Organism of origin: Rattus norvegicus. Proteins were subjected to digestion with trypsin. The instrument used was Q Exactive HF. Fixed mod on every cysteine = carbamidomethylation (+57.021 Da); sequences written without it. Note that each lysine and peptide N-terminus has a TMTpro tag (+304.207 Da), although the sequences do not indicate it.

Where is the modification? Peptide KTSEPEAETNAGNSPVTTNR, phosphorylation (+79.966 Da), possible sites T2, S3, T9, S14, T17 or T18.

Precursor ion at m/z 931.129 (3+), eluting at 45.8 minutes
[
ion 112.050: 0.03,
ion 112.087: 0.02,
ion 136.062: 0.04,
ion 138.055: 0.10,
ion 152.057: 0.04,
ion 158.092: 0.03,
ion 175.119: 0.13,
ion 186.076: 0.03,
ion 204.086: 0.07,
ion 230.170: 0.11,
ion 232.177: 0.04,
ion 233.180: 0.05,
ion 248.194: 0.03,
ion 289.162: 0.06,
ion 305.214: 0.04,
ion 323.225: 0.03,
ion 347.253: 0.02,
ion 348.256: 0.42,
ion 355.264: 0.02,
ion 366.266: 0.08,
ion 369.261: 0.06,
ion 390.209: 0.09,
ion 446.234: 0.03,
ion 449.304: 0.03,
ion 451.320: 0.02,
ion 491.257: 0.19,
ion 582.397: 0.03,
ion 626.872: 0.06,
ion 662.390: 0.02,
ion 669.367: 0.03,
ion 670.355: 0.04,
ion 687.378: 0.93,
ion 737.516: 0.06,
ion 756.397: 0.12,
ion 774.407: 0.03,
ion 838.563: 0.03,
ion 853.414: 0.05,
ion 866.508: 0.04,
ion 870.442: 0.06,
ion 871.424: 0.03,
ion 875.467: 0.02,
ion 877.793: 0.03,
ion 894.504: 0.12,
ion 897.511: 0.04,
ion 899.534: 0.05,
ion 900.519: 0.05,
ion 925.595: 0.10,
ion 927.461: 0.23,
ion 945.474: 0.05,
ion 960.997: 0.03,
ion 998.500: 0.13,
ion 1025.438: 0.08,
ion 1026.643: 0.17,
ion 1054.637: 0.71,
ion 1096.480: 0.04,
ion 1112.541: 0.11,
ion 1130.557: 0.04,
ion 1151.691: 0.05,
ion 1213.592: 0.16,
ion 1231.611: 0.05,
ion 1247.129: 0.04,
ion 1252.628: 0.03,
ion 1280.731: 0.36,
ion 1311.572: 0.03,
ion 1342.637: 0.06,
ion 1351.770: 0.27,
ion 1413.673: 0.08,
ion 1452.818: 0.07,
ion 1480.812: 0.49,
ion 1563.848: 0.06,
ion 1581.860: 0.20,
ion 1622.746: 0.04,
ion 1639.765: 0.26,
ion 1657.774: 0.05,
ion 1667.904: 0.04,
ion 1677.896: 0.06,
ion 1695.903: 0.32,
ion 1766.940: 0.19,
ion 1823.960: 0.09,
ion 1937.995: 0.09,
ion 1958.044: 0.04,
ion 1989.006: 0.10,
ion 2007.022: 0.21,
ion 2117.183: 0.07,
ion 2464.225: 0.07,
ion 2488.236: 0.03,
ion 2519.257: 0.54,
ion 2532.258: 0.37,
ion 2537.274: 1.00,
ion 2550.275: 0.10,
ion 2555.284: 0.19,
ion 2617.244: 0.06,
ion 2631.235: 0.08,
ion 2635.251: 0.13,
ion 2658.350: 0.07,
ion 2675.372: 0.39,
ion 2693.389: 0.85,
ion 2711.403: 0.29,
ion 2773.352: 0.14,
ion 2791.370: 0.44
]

The assignment to S14 agrees with y4 at 491.257 and y6 at 687.378, while the assignment to T17 does not. A fit to y3 at 390.209, y4 at 491.257 and y6 at 687.378 is obtained with S14 and not with T18. S14 accounts for b9 at 1581.860, b10 at 1695.903 and b11 at 1766.940, which T9 cannot do. So it is S14: KTSEPEAETNAGNS[Phospho]PVTTNR.

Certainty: very high, 99%
Fragment ions: imm(R-NH3) (112.087) | y1-NH3 (158.092) | y1 (175.119) | y2 (289.162) | whole tag (305.214) | b1++ (369.261) | y3 (390.209) | y4 (491.257) | y6-H2O (669.367) | y6-NH3 (670.355) | y6 (687.378) | b1 (737.516) | y7-H3PO4 (756.397) | b2 (838.563) | y8-H3PO4 (870.442) | b11-NH3++ (875.467) | b3 (925.595) | y9-H3PO4 (927.461) | b13-NH3++ (960.997) | y10-H3PO4 (998.500) | y9 (1025.438) | a4 (1026.643) | b4 (1054.637) | y10 (1096.480) | y11-H3PO4 (1112.541) | b5 (1151.691) | y12-H3PO4 (1213.592) | b6 (1280.731) | y12 (1311.572) | y13-H3PO4 (1342.637) | b7 (1351.770) | y14-H3PO4 (1413.673) | a8 (1452.818) | b8 (1480.812) | b9-H2O (1563.848) | b9 (1581.860) | y16-H3PO4 (1639.765) | a10 (1667.904) | b10-H2O (1677.896) | b10 (1695.903) | b11 (1766.940) | b12 (1823.960) | b13 (1937.995) | b14-H3PO4 (2007.022) | b19 (2617.244) | p (2791.370)